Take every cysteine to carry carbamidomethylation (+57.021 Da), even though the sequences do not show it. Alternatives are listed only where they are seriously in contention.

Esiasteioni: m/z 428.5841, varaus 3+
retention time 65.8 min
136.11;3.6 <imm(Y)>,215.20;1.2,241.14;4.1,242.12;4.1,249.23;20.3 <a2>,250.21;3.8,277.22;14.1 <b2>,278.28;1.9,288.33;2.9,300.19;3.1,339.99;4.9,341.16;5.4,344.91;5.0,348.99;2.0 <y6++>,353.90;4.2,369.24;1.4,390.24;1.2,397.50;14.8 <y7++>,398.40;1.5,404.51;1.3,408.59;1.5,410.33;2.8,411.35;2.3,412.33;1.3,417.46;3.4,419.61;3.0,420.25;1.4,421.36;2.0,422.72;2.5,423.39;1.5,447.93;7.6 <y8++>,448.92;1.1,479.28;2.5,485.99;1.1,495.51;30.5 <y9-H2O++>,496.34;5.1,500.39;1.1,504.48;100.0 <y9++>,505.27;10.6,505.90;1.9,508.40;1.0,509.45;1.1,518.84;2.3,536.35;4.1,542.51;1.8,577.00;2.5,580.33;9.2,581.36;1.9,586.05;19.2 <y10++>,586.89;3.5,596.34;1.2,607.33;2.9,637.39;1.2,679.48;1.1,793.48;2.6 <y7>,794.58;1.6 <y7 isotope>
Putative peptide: LYLTPHVEAIK
ID confidence: 0.95
Runners-up: n/a
Modified residues: none | Precursor mass error: +1.5 ppm | Share of listed intensity explained: 63% | Bonds covered: 5 of 10

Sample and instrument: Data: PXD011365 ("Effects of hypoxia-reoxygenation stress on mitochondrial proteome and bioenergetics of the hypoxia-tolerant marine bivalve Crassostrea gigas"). The biological source of the sample is Magallana gigas. Recorded for this sample: material: gill mitochondria; extract: phosphoprotein-enriched mitochondrial proteins. Proteins were proteolysed with trypsin. The data were collected using CID fragmentation. Fragments were measured at unit resolution, so match them within 0.5 m/z.